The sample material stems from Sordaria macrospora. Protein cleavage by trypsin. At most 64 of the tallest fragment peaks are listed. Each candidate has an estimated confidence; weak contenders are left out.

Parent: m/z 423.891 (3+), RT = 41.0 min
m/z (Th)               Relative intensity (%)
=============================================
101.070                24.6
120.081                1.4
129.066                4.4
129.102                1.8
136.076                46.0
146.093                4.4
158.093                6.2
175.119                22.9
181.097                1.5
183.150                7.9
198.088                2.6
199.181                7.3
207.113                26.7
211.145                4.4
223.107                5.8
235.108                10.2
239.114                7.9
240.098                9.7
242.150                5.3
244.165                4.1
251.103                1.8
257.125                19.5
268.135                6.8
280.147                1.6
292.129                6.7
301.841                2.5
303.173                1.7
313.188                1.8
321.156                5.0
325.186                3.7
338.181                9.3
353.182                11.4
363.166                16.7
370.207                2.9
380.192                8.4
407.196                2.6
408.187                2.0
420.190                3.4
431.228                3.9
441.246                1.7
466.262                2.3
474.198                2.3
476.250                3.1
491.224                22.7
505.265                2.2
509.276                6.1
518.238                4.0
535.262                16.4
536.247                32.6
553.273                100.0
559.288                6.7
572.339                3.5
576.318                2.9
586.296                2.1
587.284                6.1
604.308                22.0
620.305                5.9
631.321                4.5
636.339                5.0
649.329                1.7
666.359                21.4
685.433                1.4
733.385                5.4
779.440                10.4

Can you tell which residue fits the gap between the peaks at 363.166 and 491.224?
A residue mass of 128.059, that of glutamine (Q), matches the observed gap of 128.058.

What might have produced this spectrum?
AYQQLLQSYR, probability 99%

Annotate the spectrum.
mz,ion
175.119,y1
338.181,y2
553.273,y4
666.359,y5
779.440,y6
303.173,y7^3
235.108,b2
363.166,b3
491.224,b4
604.308,b5
158.093,y1-NH3
321.156,y2-NH3
408.187,y3-NH3
535.262,y4-H2O
536.247,y4-NH3
268.135,y4-H2O^2
649.329,y5-NH3
509.276,y8-H2O^2
474.198,b4-NH3
586.296,b5-H2O
587.284,b5-NH3
207.113,a2
576.318,a5
223.107,SY-CO internal
242.150,QL internal
251.103,SY internal
257.125,QQ internal
292.129,YQ internal
370.207,QQL internal
420.190,YQQ internal
101.070,Imm-Q
136.076,Imm-Y